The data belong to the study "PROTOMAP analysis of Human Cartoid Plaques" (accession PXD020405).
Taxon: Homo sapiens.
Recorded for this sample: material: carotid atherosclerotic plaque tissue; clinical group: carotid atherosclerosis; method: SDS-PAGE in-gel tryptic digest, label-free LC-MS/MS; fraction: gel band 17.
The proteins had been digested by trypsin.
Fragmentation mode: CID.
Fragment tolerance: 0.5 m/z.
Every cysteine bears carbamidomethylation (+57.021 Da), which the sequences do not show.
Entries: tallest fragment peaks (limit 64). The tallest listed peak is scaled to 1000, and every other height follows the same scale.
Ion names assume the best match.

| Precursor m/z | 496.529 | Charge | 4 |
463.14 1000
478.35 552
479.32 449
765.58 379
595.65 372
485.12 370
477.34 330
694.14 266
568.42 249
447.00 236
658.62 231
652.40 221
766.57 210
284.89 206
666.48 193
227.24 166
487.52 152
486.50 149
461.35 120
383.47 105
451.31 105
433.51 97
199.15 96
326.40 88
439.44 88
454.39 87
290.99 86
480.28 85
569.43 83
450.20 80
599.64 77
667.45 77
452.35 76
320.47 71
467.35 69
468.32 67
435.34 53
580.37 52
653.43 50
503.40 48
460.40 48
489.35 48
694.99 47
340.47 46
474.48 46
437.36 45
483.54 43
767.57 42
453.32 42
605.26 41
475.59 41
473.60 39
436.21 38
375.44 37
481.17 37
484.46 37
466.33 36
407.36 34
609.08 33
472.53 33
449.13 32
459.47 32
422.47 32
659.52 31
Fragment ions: none
Peptide: not identified
Precursor neutral mass: 1982.087 Da